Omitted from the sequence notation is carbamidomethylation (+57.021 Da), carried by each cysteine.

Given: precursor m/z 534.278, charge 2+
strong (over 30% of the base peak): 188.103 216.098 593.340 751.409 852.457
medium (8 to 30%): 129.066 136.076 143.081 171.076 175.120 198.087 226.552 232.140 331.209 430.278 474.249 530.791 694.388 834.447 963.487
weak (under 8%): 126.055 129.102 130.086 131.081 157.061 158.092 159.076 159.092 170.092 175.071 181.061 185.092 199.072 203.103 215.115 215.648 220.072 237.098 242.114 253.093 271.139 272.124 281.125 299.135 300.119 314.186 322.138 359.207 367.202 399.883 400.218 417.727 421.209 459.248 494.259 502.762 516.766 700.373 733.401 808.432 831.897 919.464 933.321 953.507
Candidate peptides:
* SSSNVYVVGR - very strong, 99%
Theoretical neutral mass: 1066.5407 Da; Cleavages seen: 6 of 9; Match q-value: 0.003; Species: Fervidobacterium pennivorans; Measured neutral mass: 1066.541 Da; Residues the ladder does not order: S3-V5
Fragment ions: y5 (593.340), y4 (430.278), y3 (331.209), y1 (175.120), y2 (232.140), y9-NH3 (963.487), imm(Y) (136.076), y2-NH3 (215.115), y3-NH3 (314.186), b2-H2O (157.061), b2 (175.071), y1-NH3 (158.092)

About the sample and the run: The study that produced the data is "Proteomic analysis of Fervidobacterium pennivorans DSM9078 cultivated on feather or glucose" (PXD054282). The sample analysed here came from Fervidobacterium pennivorans DSM 9078. Recorded for this sample: strain: DSM 9078; genome: CP003260. Protease for the digest: trypsin. MS instrument: Orbitrap Exploris 480.